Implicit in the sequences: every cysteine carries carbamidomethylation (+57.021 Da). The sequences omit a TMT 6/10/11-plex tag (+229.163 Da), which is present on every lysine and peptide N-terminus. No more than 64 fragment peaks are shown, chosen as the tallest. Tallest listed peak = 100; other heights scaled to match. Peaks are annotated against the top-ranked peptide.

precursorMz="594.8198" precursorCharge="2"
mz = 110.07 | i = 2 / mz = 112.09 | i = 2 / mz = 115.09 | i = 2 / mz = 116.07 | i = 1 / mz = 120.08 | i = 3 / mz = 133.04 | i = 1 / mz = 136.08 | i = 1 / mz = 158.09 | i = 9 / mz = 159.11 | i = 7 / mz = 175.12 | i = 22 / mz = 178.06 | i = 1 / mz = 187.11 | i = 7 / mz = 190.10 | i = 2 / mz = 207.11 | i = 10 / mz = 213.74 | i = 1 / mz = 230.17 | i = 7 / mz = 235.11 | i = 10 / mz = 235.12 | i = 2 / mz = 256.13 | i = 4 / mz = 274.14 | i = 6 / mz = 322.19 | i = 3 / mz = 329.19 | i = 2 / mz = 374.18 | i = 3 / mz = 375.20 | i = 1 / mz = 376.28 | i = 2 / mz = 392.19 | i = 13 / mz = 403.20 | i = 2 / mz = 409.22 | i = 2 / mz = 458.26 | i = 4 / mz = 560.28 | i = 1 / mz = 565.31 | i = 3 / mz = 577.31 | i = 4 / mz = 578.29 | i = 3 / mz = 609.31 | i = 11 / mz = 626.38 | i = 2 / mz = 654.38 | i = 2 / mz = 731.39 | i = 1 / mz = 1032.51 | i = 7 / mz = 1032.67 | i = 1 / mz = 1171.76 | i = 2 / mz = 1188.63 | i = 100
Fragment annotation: 112.09 -> immonium R-17 | 133.04 -> immonium C(cam) | 158.09 -> y1-17 | 175.12 -> y1 | 230.17 -> intact tag | 458.26 -> b3 | 626.38 -> a5 | 654.38 -> b5 | 731.39 -> y6 | 1188.63 -> prec
Top candidate: GGNPVISCR
Estimated confidence: 0.90
PTMs: only the fixed ones | Monoisotopic mass: 1187.6284 Da | Share of listed intensity explained: 55% | Neutral mass: 1187.625 Da

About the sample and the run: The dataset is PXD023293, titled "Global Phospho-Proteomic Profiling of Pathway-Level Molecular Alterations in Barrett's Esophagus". Species of origin: Homo sapiens. Conditions of this sample: material: esophageal biopsy; multiplexed: Barrett's esophagus, paired adjacent normal and non-Barrett's control biopsies. The peptides result from digestion with trypsin. These spectra were measured on Q Exactive HF-X. Note that fragments of known charge are reported as if singly charged.